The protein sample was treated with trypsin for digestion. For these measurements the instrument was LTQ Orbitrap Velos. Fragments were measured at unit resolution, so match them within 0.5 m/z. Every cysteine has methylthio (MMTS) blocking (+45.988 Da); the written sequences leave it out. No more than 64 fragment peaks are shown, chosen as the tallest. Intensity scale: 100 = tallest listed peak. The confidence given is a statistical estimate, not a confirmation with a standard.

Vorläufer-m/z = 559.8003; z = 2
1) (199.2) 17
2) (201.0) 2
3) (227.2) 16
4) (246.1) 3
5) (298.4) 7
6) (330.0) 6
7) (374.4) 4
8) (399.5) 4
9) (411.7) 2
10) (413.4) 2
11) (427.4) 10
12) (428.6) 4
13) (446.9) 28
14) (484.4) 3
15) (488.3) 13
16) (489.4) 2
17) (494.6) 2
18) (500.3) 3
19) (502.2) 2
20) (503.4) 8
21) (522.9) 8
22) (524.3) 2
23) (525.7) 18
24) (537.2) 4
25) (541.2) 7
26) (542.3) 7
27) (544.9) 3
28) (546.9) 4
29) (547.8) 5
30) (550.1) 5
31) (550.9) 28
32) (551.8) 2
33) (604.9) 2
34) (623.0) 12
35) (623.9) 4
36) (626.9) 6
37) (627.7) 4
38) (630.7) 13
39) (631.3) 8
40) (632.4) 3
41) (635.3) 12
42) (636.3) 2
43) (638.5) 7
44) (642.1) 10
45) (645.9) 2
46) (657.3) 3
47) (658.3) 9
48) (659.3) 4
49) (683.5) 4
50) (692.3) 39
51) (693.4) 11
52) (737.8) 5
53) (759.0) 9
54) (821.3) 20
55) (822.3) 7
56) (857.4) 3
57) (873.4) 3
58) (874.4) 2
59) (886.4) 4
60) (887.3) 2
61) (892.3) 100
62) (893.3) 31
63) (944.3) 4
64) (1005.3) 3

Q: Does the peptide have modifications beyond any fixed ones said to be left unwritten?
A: Modifications to report: none.

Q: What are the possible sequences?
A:
1) IIAEGFNQAR - 0.99

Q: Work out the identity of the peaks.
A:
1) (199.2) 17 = a2
2) (201.0) 2 = ?
3) (227.2) 16 = b2
4) (246.1) 3 = y2
5) (298.4) 7 = ?
6) (330.0) 6 = ?
7) (374.4) 4 = ?
8) (399.5) 4 = ?
9) (411.7) 2 = ?
10) (413.4) 2 = ?
11) (427.4) 10 = b4
12) (428.6) 4 = b4 13C
13) (446.9) 28 = y8²⁺
14) (484.4) 3 = b5
15) (488.3) 13 = y4
16) (489.4) 2 = y4 13C
17) (494.6) 2 = ?
18) (500.3) 3 = ?
19) (502.2) 2 = ?
20) (503.4) 8 = y9²⁺
21) (522.9) 8 = ?
22) (524.3) 2 = ?
23) (525.7) 18 = ?
24) (537.2) 4 = ?
25) (541.2) 7 = ?
26) (542.3) 7 = ?
27) (544.9) 3 = ?
28) (546.9) 4 = ?
29) (547.8) 5 = ?
30) (550.1) 5 = ?
31) (550.9) 28 = p-H2O²⁺
32) (551.8) 2 = ?
33) (604.9) 2 = ?
34) (623.0) 12 = ?
35) (623.9) 4 = ?
36) (626.9) 6 = ?
37) (627.7) 4 = ?
38) (630.7) 13 = ?
39) (631.3) 8 = b6
40) (632.4) 3 = b6 13C
41) (635.3) 12 = y5
42) (636.3) 2 = y5 13C
43) (638.5) 7 = ?
44) (642.1) 10 = ?
45) (645.9) 2 = ?
46) (657.3) 3 = ?
47) (658.3) 9 = ?
48) (659.3) 4 = ?
49) (683.5) 4 = ?
50) (692.3) 39 = y6
51) (693.4) 11 = y6 13C
52) (737.8) 5 = ?
53) (759.0) 9 = ?
54) (821.3) 20 = y7
55) (822.3) 7 = y7 13C
56) (857.4) 3 = ?
57) (873.4) 3 = b8
58) (874.4) 2 = ?
59) (886.4) 4 = ?
60) (887.3) 2 = ?
61) (892.3) 100 = y8
62) (893.3) 31 = y8 13C
63) (944.3) 4 = b9
64) (1005.3) 3 = ?

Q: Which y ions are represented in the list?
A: y2, y4, y5, y6, y7, y8 and y9.

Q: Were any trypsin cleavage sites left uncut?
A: None.

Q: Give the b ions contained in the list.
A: b2, b4, b5, b6, b8 and b9.

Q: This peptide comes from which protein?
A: Chaperonin (BEMITA_LOCUS10912, A0A9P0AI88), residues 118 to 127.